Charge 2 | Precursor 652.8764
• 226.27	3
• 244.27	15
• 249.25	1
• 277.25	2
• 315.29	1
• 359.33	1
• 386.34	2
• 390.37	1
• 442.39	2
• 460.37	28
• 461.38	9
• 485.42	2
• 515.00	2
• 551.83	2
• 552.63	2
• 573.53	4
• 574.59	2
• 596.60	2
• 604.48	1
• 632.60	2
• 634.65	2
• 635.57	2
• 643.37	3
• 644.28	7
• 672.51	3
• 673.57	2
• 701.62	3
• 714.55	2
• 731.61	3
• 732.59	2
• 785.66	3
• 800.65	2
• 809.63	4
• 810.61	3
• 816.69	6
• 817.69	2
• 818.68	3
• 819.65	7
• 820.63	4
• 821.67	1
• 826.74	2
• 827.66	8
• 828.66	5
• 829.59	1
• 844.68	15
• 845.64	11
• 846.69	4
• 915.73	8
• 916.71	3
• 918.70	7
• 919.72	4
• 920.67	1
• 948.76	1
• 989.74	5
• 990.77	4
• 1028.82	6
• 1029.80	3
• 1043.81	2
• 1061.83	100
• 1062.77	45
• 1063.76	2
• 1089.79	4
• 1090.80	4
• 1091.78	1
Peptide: IYIVDTLKDPK
P(correct): 99%
Molecular formula: C61H101N13O18; Mass error: -0.4 ppm; Bonds covered: 7 of 10; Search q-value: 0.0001; Measured neutral mass: 1303.738 Da; Residues whose order the peaks leave open: T6-L7, K8-D9, P10-K11
Interpreted peaks: y2-H2O 226.27, y2 244.27, b2 277.25, y9^2 515.00, y10^2 596.60, y6 701.62, b7-H2O 800.65, y7 816.69, y7 iso1 817.69, b7 818.68, y8 915.73, y8 iso1 916.71, y9 1028.82, y9 iso1 1029.80, b9 1061.83, b9 iso1 1062.77

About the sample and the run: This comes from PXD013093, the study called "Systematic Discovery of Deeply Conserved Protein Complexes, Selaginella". Sample origin: Selaginella moellendorffii. Sample conditions: run type: fraction series; material: green tissue; extract: native protein extract, size exclusion chromatography; fraction: SEC fraction 26. Protease for the digest: trypsin. Data acquired on Orbitrap Fusion Lumos. The fragment scans are low resolution (about ±0.5 m/z).